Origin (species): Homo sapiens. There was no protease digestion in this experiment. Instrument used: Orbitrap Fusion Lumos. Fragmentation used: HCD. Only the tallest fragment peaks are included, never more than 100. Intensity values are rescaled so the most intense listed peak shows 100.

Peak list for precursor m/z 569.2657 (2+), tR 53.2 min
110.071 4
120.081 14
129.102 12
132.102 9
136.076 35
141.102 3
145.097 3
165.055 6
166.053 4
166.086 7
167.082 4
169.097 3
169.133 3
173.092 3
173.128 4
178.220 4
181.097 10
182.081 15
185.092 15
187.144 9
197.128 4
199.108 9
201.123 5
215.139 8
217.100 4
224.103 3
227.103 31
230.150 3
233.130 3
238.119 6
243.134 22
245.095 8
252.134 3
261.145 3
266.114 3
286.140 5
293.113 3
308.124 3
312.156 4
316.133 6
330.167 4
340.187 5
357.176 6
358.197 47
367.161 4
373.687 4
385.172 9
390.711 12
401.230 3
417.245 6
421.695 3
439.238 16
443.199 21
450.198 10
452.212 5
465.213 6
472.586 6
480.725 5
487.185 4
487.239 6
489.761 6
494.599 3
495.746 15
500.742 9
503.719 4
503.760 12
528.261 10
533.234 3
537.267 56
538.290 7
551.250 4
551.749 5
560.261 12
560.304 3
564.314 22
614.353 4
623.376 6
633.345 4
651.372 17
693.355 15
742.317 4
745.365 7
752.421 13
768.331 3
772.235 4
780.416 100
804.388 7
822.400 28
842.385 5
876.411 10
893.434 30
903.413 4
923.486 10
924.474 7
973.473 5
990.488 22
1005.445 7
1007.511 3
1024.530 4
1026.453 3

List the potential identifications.
M(+15.99)PAEEFREL (almost certain)

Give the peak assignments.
{"120.081": "immonium F", "132.102": "y1+", "181.097": "b2-CH4SO+", "217.100": "a2+", "243.134": "y2-H2O+", "245.095": "b2+", "252.134": "b3-CH4SO+", "261.145": "y2+", "316.133": "b3+", "417.245": "y3+", "487.239": "y8-NH3++", "495.746": "y8++", "503.719": "b8++", "537.267": "p-CH4SO++", "560.261": "p-H2O++", "564.314": "y4+", "693.355": "y5+", "804.388": "y6-H2O+", "822.400": "y6+", "876.411": "y7-NH3+", "893.434": "y7+", "990.488": "y8+"}